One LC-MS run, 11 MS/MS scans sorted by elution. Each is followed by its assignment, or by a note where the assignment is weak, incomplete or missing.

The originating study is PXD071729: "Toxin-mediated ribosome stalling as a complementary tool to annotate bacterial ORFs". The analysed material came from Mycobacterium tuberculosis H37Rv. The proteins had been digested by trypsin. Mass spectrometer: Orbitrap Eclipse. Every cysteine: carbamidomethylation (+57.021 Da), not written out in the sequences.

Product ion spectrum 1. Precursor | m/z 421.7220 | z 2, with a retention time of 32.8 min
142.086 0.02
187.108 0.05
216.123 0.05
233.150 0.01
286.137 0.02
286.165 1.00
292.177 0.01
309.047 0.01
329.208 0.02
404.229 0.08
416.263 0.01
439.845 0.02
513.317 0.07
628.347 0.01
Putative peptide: DVDPAVAR
How sure: 0.90
Precursor error: +0.1 ppm | Explained intensity: 10% | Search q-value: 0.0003 | Taxon: Mycobacterium tuberculosis | Neutral mass: 841.429 Da
Ions assigned:
ion	m/z
a2	187.108
y4	416.263
y5	513.317
y6	628.347

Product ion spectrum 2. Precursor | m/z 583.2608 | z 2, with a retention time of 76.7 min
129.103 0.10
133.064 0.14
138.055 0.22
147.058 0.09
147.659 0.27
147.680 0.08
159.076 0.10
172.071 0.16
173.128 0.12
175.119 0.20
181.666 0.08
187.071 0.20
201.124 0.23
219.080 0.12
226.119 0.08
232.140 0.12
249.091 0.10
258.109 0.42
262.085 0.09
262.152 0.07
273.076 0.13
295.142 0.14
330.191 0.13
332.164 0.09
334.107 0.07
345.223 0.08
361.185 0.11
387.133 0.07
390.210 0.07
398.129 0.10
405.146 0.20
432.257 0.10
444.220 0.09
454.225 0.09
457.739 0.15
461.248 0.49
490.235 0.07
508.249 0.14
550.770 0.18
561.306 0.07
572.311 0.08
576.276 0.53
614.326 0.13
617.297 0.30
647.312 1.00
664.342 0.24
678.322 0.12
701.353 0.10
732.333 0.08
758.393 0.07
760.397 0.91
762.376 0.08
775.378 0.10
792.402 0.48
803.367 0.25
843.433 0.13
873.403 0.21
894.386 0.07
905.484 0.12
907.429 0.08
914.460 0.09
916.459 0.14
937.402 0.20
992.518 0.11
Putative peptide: VEDNM(+15.99)ESIGR
How sure: 0.90
Precursor error: -0.9 ppm | Explained intensity: 10% | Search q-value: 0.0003 | Taxon: Mycobacterium tuberculosis | Neutral mass: 1164.507 Da
Ions assigned:
ion	m/z
y1	175.119
a2	201.124
y2	232.140
y3	345.223
y4	432.257
y8-CH4SO	873.403
y8	937.402
Probably co-isolated: ADAM(+15.99)LADAQSR/2 at m/z 582.77, with b2 187.071, b3 258.109, y2 262.152, y3 390.210, b4 405.146, y4 461.248, y5 576.276, y6 647.312, y7 760.397, y8 907.429

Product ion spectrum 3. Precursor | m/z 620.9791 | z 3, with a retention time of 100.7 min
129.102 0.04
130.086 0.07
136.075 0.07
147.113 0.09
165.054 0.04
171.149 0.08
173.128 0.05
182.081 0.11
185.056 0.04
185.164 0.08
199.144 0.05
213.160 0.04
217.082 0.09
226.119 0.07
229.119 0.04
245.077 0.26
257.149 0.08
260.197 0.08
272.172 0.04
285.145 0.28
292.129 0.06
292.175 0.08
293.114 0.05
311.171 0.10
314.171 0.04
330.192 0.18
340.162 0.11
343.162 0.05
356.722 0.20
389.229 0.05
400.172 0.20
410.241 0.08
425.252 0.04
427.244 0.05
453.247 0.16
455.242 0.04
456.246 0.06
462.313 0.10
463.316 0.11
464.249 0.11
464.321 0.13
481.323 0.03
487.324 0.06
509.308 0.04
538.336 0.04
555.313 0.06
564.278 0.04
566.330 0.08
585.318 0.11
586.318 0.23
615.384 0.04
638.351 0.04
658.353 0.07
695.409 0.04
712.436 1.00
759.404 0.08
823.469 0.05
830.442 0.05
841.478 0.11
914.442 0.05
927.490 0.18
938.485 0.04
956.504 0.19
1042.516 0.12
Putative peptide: IVDGAVTEEPVNVVEQY
How sure: 0.90
Precursor error: +0.1 ppm | Explained intensity: 10% | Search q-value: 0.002 | Taxon: Mycobacterium tuberculosis | Neutral mass: 1859.915 Da
Ions assigned:
ion	m/z
Y immonium	136.075
y1	182.081
a2	185.164
b2	213.160
y2-H2O	292.129
y2-NH3	293.114
b5	456.246
b6	555.313
b7-H2O	638.351
b9	914.442

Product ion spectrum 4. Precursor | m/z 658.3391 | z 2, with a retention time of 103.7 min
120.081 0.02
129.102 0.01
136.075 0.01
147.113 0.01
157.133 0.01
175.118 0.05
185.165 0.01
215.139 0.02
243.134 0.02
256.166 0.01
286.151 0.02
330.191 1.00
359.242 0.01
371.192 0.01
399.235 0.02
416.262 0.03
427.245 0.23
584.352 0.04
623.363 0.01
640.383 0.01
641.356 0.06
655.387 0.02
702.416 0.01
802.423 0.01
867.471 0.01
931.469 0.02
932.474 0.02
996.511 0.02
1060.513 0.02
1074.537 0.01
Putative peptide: AAIEEM(+15.99)APQLAR
How sure: 0.90
Precursor error: +2.6 ppm | Explained intensity: 13% | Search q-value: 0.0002 | Taxon: Mycobacterium tuberculosis | Neutral mass: 1314.664 Da
Ions assigned:
ion	m/z
y1	175.118
b3	256.166
y3	359.242
y5	584.352
y6	655.387
y7	802.423
y8-CH4SO	867.471
y8	931.469
y8 iso1	932.474
y9-CH4SO	996.511
y9	1060.513

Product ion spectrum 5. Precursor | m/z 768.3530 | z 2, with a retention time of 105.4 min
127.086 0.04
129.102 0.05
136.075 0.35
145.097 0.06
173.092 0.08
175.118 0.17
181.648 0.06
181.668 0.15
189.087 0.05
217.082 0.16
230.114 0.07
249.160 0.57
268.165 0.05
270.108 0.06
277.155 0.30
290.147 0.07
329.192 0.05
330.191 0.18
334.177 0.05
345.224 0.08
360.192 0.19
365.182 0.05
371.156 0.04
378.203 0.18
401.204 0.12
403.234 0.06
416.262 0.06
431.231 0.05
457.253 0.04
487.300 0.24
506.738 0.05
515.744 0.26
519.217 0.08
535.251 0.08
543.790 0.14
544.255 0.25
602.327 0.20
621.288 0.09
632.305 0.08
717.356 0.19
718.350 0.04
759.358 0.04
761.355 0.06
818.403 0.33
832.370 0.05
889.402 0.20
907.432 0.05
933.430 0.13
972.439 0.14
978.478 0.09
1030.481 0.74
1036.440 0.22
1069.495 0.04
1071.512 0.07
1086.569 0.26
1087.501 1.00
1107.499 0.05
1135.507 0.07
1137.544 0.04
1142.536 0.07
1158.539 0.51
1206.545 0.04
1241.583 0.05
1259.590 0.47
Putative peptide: SELAVM(+15.99)GAELGGDDR
How sure: 0.90
Precursor error: -1.2 ppm | Explained intensity: 16% | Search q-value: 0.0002 | Taxon: Mycobacterium tuberculosis | Neutral mass: 1534.691 Da
Ions assigned:
ion	m/z
y1	175.118
a2	189.087
b2	217.082
y2	290.147
b4	401.204
y5	519.217
y6	632.305
p-H2O^2+	759.358
y9	889.402
y10-CH4SO	972.439
y10	1036.440
y11-CH4SO	1071.512
y11	1135.507
y12	1206.545
Probably co-isolated: YLTAGPDTDDAAAVR/2 at m/z 768.37, with b2 277.155, y3 345.224, b3 378.203, y4 416.262, y5 487.300, y6 602.327, y7 717.356, y8 818.403, y9 933.430, y10 1030.481, y11 1087.501, y12 1158.539, y13 1259.590

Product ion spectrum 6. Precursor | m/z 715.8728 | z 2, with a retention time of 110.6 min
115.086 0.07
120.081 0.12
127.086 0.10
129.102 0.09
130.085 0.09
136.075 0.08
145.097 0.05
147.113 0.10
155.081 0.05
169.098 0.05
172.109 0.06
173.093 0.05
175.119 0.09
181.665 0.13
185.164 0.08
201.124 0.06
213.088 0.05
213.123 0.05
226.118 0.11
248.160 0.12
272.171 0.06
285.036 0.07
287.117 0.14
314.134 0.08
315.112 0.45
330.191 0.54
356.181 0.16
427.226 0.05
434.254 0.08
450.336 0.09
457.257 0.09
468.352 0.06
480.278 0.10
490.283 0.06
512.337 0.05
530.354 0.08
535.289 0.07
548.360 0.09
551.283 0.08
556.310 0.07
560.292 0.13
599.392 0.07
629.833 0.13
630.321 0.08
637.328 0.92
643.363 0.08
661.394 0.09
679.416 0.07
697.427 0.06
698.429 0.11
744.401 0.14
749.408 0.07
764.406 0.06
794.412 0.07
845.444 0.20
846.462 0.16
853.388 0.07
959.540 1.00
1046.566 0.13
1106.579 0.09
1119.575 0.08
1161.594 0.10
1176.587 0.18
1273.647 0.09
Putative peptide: TAPDTVEINLETK
How sure: 0.90
Precursor error: +0.7 ppm | Explained intensity: 14% | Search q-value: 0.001 | Taxon: Mycobacterium tuberculosis | Neutral mass: 1429.731 Da
Ions assigned:
ion	m/z
y1-H2O	129.102
y1-NH3	130.085
a2	145.097
y1	147.113
b2-H2O	155.081
b2	173.093
y2	248.160
y4	490.283
y11^2+	629.833
y7	846.462
y9	1046.566
y10	1161.594
Probably co-isolated: SAPGCPLTDVTSVK/2 at m/z 716.36, with y7 749.408, y9 959.540, y10 1119.575, y11 1176.587, y12 1273.647

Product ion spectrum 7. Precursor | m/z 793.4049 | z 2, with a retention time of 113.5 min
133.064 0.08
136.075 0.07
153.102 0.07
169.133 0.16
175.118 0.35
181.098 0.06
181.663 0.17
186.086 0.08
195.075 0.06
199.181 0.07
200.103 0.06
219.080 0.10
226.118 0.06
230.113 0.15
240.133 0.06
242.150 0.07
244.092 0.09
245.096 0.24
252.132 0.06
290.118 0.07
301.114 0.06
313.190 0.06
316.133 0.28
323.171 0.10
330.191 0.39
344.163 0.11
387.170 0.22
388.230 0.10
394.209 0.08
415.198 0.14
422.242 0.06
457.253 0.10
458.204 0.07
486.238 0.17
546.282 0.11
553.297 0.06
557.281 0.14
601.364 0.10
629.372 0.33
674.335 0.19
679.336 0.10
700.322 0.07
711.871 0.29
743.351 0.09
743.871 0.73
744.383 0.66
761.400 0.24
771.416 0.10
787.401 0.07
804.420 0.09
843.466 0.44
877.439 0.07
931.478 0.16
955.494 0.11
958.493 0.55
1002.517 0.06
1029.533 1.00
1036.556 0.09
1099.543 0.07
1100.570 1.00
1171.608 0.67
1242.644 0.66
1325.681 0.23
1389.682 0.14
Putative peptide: VPM(+15.99)AAAADVDAAVAAAR
How sure: 0.99
Precursor error: +1.4 ppm | Explained intensity: 68% | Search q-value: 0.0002 | Taxon: Mycobacterium tuberculosis | Neutral mass: 1584.795 Da
Ions assigned:
ion	m/z
a2	169.133
y1	175.118
int M(+15.99)A	219.080
int AAV	242.150
int PM(+15.99)	245.096
int M(+15.99)AA	290.118
int PM(+15.99)A	316.133
b3	344.163
int PM(+15.99)AA	387.170
y4	388.230
b4	415.198
y9^2+	422.242
int PM(+15.99)AAA	458.204
b5	486.238
b6	557.281
y7	629.372
b8-CH4SO	679.336
y16-CH4SO^2+	711.871
y16^2+	743.871
p-CH4SO^2+	761.400
y9	843.466
y10	958.493
y11	1029.533
y12	1100.570
y13	1171.608
y14	1242.644
y15-CH4SO	1325.681
y15	1389.682

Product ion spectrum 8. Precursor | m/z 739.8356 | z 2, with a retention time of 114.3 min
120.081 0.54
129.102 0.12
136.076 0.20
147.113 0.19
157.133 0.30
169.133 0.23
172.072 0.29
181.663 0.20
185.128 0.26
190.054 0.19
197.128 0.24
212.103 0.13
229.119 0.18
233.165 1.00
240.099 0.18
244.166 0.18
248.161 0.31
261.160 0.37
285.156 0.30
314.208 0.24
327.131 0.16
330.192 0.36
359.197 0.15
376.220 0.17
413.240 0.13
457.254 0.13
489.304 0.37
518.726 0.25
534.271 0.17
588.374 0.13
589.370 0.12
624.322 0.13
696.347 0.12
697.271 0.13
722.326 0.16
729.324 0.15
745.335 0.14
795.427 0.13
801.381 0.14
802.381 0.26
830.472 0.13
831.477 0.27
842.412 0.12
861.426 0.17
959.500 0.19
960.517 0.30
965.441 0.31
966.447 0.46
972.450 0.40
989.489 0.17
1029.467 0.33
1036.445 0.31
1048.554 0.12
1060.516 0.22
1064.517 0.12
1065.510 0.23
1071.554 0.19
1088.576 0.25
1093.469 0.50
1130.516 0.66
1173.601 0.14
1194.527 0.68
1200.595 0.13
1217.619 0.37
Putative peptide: NGITGPELM(+15.99)DEMR
How sure: 0.50
Next best: NGITGPELMDEM(+15.99)R (prob. 0.35)
The fragments leave the site open.
Taxon: Mycobacterium tuberculosis | Neutral mass: 1477.657 Da
Ions assigned, assuming the first:
ion	m/z
b2	172.072
b3	285.156
y8^2+	518.726
y5	697.271
y8-CH4SO	972.450
y9-CH4SO	1029.467
y8	1036.445
y9	1093.469
y10-CH4SO	1130.516
y10	1194.527

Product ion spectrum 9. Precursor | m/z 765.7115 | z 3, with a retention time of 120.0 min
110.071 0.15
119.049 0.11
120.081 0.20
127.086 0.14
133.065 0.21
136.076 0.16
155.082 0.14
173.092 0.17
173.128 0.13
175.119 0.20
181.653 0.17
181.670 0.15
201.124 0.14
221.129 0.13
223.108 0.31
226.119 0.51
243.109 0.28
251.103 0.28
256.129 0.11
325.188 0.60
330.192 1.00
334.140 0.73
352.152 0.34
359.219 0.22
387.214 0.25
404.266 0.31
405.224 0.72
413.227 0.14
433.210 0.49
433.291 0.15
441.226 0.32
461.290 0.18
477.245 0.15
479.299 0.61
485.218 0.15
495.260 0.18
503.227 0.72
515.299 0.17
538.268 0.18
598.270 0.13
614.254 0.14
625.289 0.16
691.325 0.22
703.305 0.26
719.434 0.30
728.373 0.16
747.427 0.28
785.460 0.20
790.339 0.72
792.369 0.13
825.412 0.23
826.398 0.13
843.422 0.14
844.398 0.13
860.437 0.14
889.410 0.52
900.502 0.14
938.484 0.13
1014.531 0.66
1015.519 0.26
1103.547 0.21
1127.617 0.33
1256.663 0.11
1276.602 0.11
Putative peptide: SYTVPNGSTVSVTLVSAEPYHS
How sure: 0.90
Precursor error: +2.6 ppm | Explained intensity: 32% | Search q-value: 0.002 | Taxon: Mycobacterium tuberculosis | Neutral mass: 2294.113 Da
Ions assigned:
ion	m/z
H immonium	110.071
Y immonium	136.076
a2	223.108
y2	243.109
b2	251.103
b3-H2O	334.140
b3	352.152
b4-H2O	433.210
y4-H2O	485.218
y4	503.227
y5-H2O	614.254
y6	703.305
y7	790.339
y8	889.410
y10	1103.547
b13-NH3	1276.602

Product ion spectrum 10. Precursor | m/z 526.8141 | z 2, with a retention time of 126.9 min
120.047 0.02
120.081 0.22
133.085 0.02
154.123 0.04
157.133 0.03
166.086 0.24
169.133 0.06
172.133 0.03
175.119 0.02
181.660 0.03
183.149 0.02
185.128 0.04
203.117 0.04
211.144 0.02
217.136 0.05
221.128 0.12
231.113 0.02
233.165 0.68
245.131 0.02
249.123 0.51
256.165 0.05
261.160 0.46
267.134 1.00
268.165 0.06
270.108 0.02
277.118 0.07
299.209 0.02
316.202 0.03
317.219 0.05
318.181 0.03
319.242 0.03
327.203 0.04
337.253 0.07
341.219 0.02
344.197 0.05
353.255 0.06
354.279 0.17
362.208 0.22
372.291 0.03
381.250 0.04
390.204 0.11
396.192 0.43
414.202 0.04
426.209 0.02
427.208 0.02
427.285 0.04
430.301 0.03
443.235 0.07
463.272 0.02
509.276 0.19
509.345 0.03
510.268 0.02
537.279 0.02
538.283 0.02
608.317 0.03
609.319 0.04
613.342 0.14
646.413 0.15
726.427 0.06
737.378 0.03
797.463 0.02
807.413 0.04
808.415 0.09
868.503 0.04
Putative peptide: LAAAIGLPGNR
How sure: 0.90
Precursor error: -0.2 ppm | Explained intensity: 8% | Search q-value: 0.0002 | Taxon: Mycobacterium tuberculosis | Neutral mass: 1051.614 Da
Ions assigned:
ion	m/z
a2	157.133
y1	175.119
b2	185.128
b3	256.165
a4	299.209
b4	327.203
y4-NH3	426.209
y4	443.235
y6	613.342
y7	726.427
y8	797.463
y9	868.503

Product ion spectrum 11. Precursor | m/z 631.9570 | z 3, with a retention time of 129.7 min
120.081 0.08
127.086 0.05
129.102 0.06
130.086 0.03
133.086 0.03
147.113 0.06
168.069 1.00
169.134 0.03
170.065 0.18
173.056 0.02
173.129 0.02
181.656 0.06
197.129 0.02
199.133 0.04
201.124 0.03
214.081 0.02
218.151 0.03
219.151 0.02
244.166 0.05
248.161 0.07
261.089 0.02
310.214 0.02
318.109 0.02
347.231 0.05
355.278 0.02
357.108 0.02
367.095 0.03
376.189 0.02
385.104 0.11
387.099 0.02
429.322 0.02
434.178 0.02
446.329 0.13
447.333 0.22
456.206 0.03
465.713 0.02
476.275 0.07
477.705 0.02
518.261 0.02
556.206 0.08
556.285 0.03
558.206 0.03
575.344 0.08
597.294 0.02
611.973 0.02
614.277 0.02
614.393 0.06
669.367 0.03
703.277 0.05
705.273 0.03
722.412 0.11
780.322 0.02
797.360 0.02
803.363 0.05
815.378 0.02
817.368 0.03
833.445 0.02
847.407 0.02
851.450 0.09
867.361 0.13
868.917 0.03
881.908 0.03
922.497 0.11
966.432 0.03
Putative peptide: DGSPVIMDLVSM(+15.99)DNADAK
How sure: 0.90
Precursor error: -0.2 ppm | Explained intensity: 13% | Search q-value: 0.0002 | Taxon: Mycobacterium tuberculosis | Neutral mass: 1892.849 Da
Ions assigned:
ion	m/z
y1-H2O	129.102
y1-NH3	130.086
y1	147.113
b2	173.056
y2-NH3	201.124
y2	218.151
y8^2+	434.178
b5	456.206
y5	518.261
y7	780.322
b8-H2O	797.360
y8	867.361
y9	966.432